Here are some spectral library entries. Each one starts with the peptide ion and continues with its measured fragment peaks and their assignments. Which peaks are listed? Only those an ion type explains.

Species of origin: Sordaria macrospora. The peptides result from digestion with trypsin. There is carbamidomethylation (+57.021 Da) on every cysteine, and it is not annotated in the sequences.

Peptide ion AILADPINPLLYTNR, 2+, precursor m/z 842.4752
- 876.492 100 [y7+]
- 185.128 94 [b2+]
- 1200.673 84 [y10+]
- 990.534 56 [y8+]
- 157.134 55 [a2+]
- 298.213 54 [b3+]
- 300.155 50 [int. LAD]
- 1316.702 43 [y11+ M+1]
- 553.272 34 [y4+]
- 1315.698 30 [y11+]
- 1386.743 24 [y12+]
- 325.186 22 [int. PIN]
- 183.149 17 [int. PI-CO]
- 666.355 14 [y5+]
- 1103.623 14 [y9+]
- 484.273 13 [b5+]
- 390.208 13 [y3+]
- 211.144 12 [int. PI]
- 369.252 10 [b4+]
- 438.272 5 [int. INPL]
- 600.844 5 [y10++]
- 413.242 5 [int. ILAD]
- 779.441 5 [y6+]
- 440.215 4 [int. DPIN]
- 175.119 4 [y1+]
- 1183.656 3 [y10-NH3+]
- 859.467 3 [y7-NH3+]
Match probability: 99%